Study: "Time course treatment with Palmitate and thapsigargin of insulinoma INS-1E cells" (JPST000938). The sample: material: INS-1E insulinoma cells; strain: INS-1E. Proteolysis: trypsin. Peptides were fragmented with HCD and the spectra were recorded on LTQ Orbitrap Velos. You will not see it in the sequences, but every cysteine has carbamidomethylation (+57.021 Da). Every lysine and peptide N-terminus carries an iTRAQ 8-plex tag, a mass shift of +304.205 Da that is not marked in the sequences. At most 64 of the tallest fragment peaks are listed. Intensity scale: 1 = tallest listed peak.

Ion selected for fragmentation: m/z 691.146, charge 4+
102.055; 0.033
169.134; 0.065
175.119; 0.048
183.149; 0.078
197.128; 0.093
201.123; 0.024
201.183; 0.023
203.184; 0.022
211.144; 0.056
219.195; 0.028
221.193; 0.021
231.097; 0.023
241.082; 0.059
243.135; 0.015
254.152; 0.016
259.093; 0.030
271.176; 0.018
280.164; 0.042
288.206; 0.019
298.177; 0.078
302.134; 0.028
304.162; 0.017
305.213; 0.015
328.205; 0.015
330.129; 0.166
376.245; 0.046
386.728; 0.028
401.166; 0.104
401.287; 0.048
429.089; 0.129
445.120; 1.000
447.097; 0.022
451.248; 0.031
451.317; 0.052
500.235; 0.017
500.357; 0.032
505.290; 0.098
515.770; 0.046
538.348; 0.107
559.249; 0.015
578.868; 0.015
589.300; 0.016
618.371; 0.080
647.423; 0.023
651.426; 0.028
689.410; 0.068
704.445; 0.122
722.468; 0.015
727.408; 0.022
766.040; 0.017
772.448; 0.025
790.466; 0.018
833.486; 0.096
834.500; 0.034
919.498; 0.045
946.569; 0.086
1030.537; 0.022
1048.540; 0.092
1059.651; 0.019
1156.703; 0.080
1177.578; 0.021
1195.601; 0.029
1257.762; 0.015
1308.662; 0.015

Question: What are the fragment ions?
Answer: immonium E at 102.055; y1+ at 175.119; y2-NH3+ at 271.176; int. PVT-H2O at 280.164; y2+ at 288.206; int. PVT at 298.177; int. ATE at 302.134; int. GFV at 304.162; whole tag at 305.213; b1+ at 376.245; y3+ at 401.287; y4+ at 500.357; b2+ at 505.290; y10++ at 578.868; b3+ at 618.371; y5+ at 647.423; b4+ at 689.410; y6+ at 704.445; b5-H2O+ at 772.448; b5+ at 790.466; y7+ at 833.486; y7+ 13C at 834.500; b6+ at 919.498; y8+ at 946.569; b7-H2O+ at 1030.537; b7+ at 1048.540; y9+ at 1059.651; y10+ at 1156.703; b8+ at 1195.601; y11+ at 1257.762

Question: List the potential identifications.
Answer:
- AELATEEFLPVTPILEGFVILR (prob. 0.99)

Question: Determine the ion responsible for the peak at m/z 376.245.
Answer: The peak at m/z 376.245 is the ion b1+, which here means the first residue (A), charge 1+.

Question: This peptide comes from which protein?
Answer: 26S proteasome non-ATPase regulatory subunit 2 (Psmd2, Q4FZT9, Rattus norvegicus), residues 880 to 901.

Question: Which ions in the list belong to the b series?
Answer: b1, b2, b3, b4, b5, b6, b7 and b8.